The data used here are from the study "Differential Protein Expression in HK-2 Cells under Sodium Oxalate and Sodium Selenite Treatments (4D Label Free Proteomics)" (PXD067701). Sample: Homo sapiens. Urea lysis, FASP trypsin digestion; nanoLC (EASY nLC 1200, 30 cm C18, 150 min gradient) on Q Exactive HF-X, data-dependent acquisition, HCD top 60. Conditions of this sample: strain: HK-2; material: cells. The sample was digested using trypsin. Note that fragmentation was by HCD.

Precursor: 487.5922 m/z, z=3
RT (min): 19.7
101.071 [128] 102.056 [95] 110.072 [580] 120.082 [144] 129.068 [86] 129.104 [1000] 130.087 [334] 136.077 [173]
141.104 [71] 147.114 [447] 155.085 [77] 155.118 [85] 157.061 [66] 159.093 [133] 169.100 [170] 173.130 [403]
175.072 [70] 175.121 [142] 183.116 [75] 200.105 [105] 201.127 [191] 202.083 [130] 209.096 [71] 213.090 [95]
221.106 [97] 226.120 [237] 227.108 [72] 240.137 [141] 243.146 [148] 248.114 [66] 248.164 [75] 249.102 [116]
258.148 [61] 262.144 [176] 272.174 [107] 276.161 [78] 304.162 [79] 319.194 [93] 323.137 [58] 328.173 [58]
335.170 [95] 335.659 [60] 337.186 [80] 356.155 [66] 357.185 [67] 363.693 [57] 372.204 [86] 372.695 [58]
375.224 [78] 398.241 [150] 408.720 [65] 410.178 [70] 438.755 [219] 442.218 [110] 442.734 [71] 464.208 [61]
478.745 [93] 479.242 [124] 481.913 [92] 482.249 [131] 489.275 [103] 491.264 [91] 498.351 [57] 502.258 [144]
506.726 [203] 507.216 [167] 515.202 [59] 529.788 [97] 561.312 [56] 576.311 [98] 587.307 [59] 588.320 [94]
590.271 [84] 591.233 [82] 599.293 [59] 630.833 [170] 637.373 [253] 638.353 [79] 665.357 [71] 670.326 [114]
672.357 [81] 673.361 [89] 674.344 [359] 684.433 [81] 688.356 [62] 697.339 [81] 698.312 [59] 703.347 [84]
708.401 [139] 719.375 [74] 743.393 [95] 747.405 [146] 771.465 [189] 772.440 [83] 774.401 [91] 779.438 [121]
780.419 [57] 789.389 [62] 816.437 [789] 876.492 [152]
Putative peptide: LSSDNKPMVNLDK
Estimated confidence: very strong, 99%
Next best: n/a
Modifications: none
Molecular formula: C61H105N17O22S
Calculated mass: 1459.7341 Da
Residues whose order the peaks leave open: N5-K6, M8-V9
Peak assignments: y1 = 147.11 | y2 = 262.14 | y3 = 375.22 | y4 = 489.28 | y6 = 719.38 | y7 = 816.44 | y7 2+ = 408.72 | y9 2+ = 529.79 | y10 2+ = 587.31 | y11 2+ = 630.83 | y12 2+ = 674.34 | b2 = 201.13 | y1-H2O = 129.10 | y1-NH3 = 130.09 | b2-H2O = 183.12 | a2 = 173.13 | precursor-NH3 3+ = 481.91 | internal PMV = 328.17 | internal PMVN = 442.22 | internal PMVNLD = 670.33 | precursor-NH3 3+ 13C = 482.25